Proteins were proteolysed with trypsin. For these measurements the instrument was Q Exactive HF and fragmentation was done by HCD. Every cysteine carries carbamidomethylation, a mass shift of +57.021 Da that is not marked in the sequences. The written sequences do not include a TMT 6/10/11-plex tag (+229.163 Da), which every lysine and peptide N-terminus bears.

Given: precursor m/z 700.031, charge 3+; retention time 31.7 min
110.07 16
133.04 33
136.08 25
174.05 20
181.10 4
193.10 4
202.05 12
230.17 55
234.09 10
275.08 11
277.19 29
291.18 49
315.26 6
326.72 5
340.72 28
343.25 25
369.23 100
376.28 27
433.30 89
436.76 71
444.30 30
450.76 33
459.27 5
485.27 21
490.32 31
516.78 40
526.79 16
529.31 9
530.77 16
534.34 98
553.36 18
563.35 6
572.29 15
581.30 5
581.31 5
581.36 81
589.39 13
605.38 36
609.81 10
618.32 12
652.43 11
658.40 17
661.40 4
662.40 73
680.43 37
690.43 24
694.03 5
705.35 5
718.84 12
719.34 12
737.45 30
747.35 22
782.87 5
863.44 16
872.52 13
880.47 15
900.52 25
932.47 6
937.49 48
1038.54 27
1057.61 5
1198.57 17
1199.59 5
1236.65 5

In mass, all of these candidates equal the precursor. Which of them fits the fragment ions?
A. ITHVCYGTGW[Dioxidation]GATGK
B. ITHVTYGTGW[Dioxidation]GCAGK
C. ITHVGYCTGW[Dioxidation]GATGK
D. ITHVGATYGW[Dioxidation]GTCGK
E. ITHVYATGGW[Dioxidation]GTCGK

It's C: ITHVGYCTGW[Dioxidation]GATGK. The b and y ions that match come to 20 for A, 8 for B, 25 for C, 10 for D and 8 for E.

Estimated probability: 90%
Peak identities:
immonium H 110.07
immonium C(cam) 133.04
immonium Y 136.08
tag ion 230.17
b3(2+) 291.18
a1 315.26
b4(2+) 340.72
b1 343.25
b5(2+) 369.23
y1 376.28
y2 433.30
b2 444.30
b6(2+) 450.76
b7(2+) 530.77
y3 534.34
a3 553.36
b3-H2O 563.35
b8-H2O(2+) 572.29
b8(2+) 581.30
b3 581.36
y4 605.38
b9(2+) 609.81
a4 652.43
y5 662.40
b4 680.43
prec-H2O(3+) 694.03
b10(2+) 718.84
b10(2+)+i 719.34
b5 737.45
b11(2+) 747.35
b12(2+) 782.87
y6-NH3 863.44
a6 872.52
y6 880.47
b6 900.52
y7 937.49
y8 1038.54
y9 1198.57